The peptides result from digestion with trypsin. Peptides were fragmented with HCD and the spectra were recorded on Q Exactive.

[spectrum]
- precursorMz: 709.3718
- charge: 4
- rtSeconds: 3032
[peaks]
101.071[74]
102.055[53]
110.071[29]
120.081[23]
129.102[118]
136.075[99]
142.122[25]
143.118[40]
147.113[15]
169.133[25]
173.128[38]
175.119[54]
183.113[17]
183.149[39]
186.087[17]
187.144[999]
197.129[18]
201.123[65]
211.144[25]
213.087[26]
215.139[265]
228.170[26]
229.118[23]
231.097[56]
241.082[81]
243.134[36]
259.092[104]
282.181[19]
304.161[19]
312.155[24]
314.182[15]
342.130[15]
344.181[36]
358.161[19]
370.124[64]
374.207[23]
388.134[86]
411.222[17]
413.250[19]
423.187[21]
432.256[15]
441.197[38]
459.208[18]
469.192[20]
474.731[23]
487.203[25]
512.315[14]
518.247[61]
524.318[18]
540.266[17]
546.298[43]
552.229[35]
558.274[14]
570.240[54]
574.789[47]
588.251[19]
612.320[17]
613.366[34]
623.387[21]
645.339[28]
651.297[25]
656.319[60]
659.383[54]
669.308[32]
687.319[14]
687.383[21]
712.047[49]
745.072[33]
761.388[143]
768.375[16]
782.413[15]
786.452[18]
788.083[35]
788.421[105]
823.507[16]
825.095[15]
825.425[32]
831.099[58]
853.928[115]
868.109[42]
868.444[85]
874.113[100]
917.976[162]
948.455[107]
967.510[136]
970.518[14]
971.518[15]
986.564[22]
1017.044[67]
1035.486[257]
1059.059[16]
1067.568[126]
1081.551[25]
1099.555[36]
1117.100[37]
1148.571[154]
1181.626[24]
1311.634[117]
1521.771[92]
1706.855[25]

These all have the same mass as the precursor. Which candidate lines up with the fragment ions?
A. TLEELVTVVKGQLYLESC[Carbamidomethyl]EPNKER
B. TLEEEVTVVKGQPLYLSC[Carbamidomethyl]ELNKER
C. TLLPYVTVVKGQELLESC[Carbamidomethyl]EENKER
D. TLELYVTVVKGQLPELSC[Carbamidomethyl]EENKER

B

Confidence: firm
Annotation:
  187.144 a2
  215.139 b2
  1035.486 y8
  917.976 y15^2
  1148.571 y9
  761.388 y12^2
  967.510 y16^2
  1067.568 y18^2
  1311.634 y10
  853.928 y14^2
  948.455 y7
  788.421 y6
  259.092 int. EE
  874.113 y22^3
  136.075 Imm-Y
  1521.771 y12
  388.134 int. EEE
  241.082 int. EE-H2O
  101.071 Imm-Q
  1017.044 y17^2
  201.123 int. VT
  370.124 int. EEE-H2O
  518.247 y8^2
  656.319 y10^2
  831.099 y21^3
  231.097 int. EE-CO
  659.383 y5
  175.119 y1
  102.055 Imm-E
  712.047 y18^3
  574.789 y9^2
  546.298 y4
  183.149 int. PL-CO
  173.128 int. VT-CO
  1117.100 y19^2
  243.134 int. LE
  344.181 b3
  788.083 y20^3
  745.072 y19^3
  825.425 y13^2
  645.339 y16^3
  228.170 int. VK
  211.144 int. PL
  1706.855 y14
  487.203 int. EEEV
  1181.626 y20^2
  474.731 y7^2
  229.118 int. EV
  374.207 int. PLY
  358.161 int. EEV
  304.161 y2
  413.250 int. VKGQ
  459.208 int. EEVT
  197.129 b2-H2O
  612.320 y15^3
  183.113 int. VT-H2O
  186.087 int. GQ
  1059.059 y18-NH3^2
  314.182 int. KGQ
  432.256 y3